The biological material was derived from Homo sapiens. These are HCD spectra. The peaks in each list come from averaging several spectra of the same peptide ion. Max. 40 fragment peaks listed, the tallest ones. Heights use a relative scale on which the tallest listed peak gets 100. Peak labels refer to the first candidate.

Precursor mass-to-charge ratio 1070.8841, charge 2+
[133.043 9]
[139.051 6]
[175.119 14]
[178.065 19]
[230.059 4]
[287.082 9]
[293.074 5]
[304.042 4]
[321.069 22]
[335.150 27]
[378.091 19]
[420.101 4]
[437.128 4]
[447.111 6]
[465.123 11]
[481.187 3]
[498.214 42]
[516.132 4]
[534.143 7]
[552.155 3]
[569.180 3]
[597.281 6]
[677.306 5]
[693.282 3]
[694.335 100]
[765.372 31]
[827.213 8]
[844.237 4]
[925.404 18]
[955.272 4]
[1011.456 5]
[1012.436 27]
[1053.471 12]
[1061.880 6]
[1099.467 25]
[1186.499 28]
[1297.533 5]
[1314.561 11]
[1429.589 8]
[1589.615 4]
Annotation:
a1+	133.043
y1+	175.119
a2+	293.074
b2+	321.069
y2+	335.150
b3+	378.091
a4+	437.128
b4-H2O+	447.111
b4+	465.123
y3-NH3+	481.187
y3+	498.214
b5-H2O+	534.143
b5+	552.155
y4+	597.281
y5-NH3+	677.306
y5+	694.335
y6+	765.372
b7+	827.213
y7+	925.404
b8+	955.272
y8+	1012.436
precursor-H2O++	1061.880
y9+	1099.467
y10+	1186.499
y11-NH3+	1297.533
y11+	1314.561
y12+	1429.589
y13+	1589.615
ID: C[+57.0215]C[+57.0215]GSSC[+57.0215]DQSSSC[+57.0215]APVYC[+57.0215]R [secure]
Mods: carbamidomethylation on C1, carbamidomethylation on C2, carbamidomethylation on C6, carbamidomethylation on C12 and carbamidomethylation on C17; Chemical formula: C79H125N27O33S5; Protein: Keratin-associated protein 9-4 (KRTAP9-4, Q9BYQ2); Stretches of unproven order: none